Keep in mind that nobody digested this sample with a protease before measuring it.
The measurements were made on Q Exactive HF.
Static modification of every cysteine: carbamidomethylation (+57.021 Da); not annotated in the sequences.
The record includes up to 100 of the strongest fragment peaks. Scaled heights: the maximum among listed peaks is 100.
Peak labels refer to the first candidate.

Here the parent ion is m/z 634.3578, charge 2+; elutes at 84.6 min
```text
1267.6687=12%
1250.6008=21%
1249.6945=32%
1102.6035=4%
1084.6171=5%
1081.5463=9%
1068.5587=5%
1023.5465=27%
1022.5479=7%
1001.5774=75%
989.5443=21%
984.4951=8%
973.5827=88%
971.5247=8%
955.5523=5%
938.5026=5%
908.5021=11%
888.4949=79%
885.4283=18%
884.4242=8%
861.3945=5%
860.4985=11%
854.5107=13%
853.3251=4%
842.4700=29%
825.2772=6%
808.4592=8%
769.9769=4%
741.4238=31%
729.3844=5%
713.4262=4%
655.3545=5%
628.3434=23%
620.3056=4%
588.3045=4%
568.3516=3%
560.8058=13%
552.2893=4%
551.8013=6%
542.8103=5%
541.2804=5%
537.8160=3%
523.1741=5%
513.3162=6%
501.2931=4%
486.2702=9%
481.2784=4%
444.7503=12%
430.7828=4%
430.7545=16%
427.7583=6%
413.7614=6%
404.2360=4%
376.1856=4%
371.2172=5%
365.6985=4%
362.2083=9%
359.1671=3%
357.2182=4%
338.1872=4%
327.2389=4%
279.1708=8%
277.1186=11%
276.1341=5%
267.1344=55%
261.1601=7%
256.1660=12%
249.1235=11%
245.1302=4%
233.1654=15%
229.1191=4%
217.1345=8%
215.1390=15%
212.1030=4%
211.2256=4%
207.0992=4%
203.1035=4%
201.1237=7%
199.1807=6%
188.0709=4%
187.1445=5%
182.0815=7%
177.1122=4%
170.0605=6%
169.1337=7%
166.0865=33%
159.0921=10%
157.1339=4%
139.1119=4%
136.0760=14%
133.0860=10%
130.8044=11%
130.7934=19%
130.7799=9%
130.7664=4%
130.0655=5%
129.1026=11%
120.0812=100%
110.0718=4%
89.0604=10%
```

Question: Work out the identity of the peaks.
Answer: 120.0812 (immonium F), 166.0865 (y1), 249.1235 (y2-18), 267.1344 (y2), 362.2083 (y3-18), 371.2172 (b6^2), 376.1856 (int(DLF)), 444.7503 (b7^2), 501.2931 (b8^2), 513.3162 (b4), 542.8103 (b9-18^2), 628.3434 (b5), 713.4262 (a6), 741.4238 (b6), 860.4985 (a7), 888.4949 (b7), 973.5827 (a8), 1001.5774 (b8), 1084.6171 (b9-18)

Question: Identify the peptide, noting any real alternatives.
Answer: RKVEDLFLTF
How sure: very high, 99%
Could also be: n/a

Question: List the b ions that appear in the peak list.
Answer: b4, b5, b6, b7 and b8.

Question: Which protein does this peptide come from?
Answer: Spectrin alpha chain, non-erythrocytic 1 (SPTAN1, Q13813), residues 2087 to 2096.